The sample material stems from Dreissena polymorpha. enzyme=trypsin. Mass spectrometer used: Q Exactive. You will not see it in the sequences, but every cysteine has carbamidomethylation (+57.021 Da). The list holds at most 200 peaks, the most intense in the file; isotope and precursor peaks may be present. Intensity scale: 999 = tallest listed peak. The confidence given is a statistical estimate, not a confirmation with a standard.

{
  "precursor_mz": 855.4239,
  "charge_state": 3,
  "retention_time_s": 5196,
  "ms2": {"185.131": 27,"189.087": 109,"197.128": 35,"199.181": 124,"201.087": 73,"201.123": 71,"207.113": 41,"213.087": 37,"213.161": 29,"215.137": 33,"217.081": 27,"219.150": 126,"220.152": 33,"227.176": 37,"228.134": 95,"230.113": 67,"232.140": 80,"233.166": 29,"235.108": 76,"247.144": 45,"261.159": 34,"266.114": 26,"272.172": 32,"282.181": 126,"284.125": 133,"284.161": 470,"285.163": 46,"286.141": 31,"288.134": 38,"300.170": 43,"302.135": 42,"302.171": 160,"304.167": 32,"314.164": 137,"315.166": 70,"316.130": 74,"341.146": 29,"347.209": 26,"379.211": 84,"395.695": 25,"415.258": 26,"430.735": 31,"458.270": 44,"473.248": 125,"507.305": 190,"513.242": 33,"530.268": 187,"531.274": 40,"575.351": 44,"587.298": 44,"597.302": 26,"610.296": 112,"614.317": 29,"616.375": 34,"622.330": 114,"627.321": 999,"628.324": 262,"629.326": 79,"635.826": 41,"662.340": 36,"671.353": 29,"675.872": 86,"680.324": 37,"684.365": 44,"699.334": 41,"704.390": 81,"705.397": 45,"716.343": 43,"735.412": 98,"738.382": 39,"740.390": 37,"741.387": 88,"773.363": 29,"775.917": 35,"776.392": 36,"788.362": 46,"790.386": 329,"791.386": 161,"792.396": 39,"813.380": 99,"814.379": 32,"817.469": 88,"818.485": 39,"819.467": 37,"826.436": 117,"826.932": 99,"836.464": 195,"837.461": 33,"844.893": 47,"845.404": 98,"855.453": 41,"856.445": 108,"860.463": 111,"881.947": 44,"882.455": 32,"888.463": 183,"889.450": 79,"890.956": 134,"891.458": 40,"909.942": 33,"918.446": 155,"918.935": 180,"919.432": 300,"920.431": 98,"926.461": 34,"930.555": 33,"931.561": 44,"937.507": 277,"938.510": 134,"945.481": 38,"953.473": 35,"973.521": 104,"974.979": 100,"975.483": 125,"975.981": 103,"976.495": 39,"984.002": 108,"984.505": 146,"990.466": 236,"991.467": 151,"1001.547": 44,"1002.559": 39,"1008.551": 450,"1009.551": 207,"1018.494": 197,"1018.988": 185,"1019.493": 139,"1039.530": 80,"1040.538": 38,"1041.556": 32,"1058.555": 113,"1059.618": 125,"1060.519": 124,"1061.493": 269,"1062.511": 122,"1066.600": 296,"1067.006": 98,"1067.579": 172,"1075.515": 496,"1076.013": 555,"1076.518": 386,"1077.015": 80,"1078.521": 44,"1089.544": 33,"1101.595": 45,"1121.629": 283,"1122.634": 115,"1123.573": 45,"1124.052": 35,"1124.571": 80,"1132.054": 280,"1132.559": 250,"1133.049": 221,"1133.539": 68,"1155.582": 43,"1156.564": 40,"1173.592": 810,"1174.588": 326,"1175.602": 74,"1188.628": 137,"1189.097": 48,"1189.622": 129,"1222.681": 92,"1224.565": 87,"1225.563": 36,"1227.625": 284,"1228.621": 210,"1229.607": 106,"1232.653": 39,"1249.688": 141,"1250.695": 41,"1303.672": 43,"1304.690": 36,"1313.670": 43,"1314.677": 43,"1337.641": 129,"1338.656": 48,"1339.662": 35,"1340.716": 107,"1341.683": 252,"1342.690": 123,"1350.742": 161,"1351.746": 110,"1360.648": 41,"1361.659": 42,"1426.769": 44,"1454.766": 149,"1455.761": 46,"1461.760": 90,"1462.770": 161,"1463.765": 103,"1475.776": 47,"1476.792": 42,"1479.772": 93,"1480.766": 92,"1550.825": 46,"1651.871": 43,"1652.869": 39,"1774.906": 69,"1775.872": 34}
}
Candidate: STLINSLFLTDLYAAEYPGPSNR with a sodium ion in place of a proton (+21.982 Da); the site is not settled
Estimated probability: 90%
Lower-ranked matches: nothing close
From protein: Septin-7 (DPMN_193082, A0A9D3Y618) | Neutral mass: 2563.250 Da
Annotated peaks: 473.248 (y4) | 530.268 (y5) | 627.321 (y6) | 314.164 (y6^2) | 790.386 (y7) | 395.695 (y7^2) | 919.432 (y8) | 990.466 (y9) | 1061.493 (y10) | 1224.565 (y11) | 1337.641 (y12) | 788.362 (y14^2) | 844.893 (y15^2) | 918.446 (y16^2) | 974.979 (y17^2) | 1018.494 (y18^2) | 1075.515 (y19^2) | 1132.054 (y20^2) | 189.087 (b2) | 302.171 (b3) | 415.258 (b4) | 1227.625 (b11) | 1340.716 (b12) | 1774.906 (b16) | 513.242 (y5-NH3) | 610.296 (y6-NH3) | 773.363 (y7-NH3) | 1067.006 (y19-NH3^2) | 284.161 (b3-H2O) | 315.166 (INS internal) | 285.163 (b3-H2O 13C) | 531.274 (y5 13C) | 628.324 (y6 13C) | 629.326 (y6 13C2) | 791.386 (y7 13C) | 792.396 (y7 13C2) | 920.431 (y8 13C) | 975.483 (y17^2 13C) | 975.981 (y17^2 13C2) | 991.467 (y9 13C) | 1018.988 (y18^2 13C) | 1019.493 (y18^2 13C2) | 1076.013 (y19^2 13C) | 1076.518 (y19^2 13C2) | 1077.015 (y19^2 13C3) | 1132.559 (y20^2 13C) | 1225.563 (y11 13C) | 1228.621 (b11 13C) | 1338.656 (y12 13C) | 1339.662 (y12 13C2)